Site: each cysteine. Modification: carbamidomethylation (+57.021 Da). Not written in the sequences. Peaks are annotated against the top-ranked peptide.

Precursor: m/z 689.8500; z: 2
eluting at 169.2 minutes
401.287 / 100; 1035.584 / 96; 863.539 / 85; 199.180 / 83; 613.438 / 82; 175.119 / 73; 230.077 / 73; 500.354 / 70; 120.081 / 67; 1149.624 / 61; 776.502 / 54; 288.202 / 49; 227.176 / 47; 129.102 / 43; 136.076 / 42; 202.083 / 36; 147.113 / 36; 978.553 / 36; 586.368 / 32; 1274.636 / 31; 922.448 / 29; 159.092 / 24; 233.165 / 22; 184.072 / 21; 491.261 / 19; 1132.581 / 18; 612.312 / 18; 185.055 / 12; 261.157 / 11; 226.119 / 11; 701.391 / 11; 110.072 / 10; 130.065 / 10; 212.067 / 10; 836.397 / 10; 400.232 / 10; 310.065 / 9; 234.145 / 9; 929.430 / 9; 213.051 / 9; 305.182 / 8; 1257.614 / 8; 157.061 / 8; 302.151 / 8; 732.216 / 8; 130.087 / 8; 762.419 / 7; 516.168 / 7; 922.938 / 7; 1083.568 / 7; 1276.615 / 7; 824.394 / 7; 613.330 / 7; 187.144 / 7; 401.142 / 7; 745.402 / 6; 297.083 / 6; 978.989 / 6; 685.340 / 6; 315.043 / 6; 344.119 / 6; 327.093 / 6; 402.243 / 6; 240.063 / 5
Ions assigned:
175.119  y1
288.202  y2
401.287  y3
500.354  y4
613.438  y5
776.502  y6
863.539  y7
978.553  y8
1035.584  y9
1149.624  y10
230.077  b2
344.119  b3
401.142  b4
516.168  b5
212.067  b2-H2O
213.051  b2-NH3
327.093  b3-NH3
202.083  a2
199.180  int LI-CO
227.176  int LI
136.076  imm Y
Rank 1: NDNGDSYLVLIR, probability 99%
Modified residues: none
Chemical formula: C59H95N17O21
Calculated mass: 1377.6888 Da
Mass error: -2.5 ppm
Share of listed intensity explained: 63%
Cleavages seen: 10 of 11
Protein's organism: Homo sapiens
Measured neutral mass: 1377.685 Da
Residues whose order the peaks leave open: N1-D2

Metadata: This one is from Homo sapiens. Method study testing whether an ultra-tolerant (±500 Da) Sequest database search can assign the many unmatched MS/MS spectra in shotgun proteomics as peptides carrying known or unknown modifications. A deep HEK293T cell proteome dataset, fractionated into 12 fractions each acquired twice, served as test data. HEK293T cell lysate digested and fractionated offline into 12 fractions; each fraction analysed by LC-MS/MS on a Q Exactive in duplicate (A/B). Sample conditions: strain: HEK293T; material: cells; method: Q Exactive, data-dependent MS/MS. Proteolysis was carried out with trypsin. Fragmentation was done with HCD.